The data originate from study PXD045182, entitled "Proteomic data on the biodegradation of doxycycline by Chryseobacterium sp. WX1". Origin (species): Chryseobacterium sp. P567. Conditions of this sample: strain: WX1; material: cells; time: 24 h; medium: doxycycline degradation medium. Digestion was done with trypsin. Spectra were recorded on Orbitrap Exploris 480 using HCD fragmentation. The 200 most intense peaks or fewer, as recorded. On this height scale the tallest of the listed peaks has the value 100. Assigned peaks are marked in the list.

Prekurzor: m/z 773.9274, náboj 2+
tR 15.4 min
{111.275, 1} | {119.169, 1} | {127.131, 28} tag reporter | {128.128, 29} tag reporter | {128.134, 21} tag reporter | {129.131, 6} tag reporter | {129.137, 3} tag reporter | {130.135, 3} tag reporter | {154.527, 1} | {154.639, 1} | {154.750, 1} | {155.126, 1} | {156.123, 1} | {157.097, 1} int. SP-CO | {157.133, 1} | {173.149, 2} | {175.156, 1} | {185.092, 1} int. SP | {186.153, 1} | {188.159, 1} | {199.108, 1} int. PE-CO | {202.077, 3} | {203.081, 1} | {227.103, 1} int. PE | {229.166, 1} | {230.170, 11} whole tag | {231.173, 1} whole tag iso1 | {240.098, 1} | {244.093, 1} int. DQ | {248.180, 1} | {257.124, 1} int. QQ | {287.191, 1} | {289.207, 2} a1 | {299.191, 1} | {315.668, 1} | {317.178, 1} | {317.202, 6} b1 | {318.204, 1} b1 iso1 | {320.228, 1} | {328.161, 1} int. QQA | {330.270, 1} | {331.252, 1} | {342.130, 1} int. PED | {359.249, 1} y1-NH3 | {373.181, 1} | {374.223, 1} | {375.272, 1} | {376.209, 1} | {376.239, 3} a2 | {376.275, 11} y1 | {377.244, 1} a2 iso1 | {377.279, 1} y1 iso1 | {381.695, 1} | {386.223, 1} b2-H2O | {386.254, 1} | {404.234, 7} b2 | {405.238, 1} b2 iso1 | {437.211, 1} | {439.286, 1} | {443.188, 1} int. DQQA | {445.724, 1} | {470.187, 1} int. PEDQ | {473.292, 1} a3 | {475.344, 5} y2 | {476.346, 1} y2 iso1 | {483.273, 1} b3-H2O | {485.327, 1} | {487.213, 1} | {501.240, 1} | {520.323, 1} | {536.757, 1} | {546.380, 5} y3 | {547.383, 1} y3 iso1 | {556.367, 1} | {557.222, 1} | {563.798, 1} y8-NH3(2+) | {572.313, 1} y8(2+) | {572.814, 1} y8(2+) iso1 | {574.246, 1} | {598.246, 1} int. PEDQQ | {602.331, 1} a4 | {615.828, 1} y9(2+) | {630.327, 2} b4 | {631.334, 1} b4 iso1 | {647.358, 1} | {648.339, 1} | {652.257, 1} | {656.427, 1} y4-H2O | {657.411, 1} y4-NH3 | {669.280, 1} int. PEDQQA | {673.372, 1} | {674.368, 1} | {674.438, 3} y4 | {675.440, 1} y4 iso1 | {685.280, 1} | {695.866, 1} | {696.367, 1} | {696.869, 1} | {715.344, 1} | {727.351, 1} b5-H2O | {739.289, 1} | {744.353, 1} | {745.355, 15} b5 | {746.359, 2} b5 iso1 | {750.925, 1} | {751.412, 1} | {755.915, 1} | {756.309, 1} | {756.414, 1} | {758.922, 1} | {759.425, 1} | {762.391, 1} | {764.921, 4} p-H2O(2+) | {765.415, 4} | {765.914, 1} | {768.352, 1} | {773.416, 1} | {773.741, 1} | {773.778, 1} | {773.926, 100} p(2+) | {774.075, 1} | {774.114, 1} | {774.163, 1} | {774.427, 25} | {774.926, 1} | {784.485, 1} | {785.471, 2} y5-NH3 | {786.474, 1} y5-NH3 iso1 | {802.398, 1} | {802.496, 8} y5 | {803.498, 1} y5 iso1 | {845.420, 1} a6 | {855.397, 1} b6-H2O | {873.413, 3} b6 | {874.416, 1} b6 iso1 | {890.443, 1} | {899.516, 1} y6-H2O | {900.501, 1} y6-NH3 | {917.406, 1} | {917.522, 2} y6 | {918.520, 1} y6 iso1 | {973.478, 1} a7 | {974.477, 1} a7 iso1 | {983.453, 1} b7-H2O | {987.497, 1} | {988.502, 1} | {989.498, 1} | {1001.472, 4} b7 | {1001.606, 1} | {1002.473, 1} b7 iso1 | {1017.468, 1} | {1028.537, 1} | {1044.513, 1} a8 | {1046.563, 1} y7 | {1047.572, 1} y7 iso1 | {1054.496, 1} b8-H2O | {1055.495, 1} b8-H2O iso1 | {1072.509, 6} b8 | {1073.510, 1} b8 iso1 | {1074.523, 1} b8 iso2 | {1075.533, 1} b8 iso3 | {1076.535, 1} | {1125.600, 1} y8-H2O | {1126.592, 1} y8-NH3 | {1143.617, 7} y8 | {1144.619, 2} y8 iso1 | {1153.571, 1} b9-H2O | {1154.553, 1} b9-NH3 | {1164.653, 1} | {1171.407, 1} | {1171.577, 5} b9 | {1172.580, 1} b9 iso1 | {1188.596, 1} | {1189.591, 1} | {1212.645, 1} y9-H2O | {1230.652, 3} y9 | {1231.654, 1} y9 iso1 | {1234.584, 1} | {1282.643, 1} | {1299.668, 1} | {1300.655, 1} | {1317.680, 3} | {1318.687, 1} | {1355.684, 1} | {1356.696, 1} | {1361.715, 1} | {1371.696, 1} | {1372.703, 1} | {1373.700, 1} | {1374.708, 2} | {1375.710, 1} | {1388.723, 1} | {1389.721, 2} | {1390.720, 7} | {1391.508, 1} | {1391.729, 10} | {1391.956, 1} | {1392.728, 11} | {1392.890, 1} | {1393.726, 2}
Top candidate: [TMT6plex]-SSPEDQQAVK[TMT6plex]
Confidence in the match: 0.99
Chemical formula: C60[13C]8H113N15[15N]2O23
Precursor mass error: -0.1 ppm
Bonds covered: 9 of 9
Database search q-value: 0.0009
Precursor neutral mass: 1545.840 Da
Specificity: one end was not made by the enzyme